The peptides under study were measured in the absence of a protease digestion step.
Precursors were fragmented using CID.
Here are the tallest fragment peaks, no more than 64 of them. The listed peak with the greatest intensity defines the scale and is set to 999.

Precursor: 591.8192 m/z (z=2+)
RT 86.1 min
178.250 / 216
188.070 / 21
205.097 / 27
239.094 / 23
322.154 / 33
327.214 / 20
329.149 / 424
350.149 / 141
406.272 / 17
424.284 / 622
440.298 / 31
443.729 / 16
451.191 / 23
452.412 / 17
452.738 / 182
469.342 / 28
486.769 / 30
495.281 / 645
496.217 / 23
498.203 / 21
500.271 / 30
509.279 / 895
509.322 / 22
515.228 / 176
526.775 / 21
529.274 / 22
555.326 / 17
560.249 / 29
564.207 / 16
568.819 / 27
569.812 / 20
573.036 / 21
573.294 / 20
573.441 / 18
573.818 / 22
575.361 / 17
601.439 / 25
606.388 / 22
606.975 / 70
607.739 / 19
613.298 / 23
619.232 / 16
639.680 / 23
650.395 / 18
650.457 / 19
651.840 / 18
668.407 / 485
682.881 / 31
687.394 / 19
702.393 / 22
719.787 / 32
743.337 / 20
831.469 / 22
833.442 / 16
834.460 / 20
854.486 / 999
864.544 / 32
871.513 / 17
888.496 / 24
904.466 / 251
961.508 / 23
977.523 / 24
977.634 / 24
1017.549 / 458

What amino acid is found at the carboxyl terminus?
Phenylalanine, i.e. F.

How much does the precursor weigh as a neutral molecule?
First m/z − 1.00728, then × 2: 1181.624 Da.

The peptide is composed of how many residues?
9 residues.

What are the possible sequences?
#1 IGLREVWYF (confident)

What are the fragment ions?
mz,ion
329.149,y2+
515.228,y3+
743.337,y5+
440.298,b4+
668.407,b6+
854.486,b7+
1017.549,b8+
509.279,b8++
650.395,b6-H2O+
500.271,b8-H2O++
322.154,int WY-CO
327.214,int GLR
350.149,int WY

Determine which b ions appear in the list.
b4, b6, b7 and b8.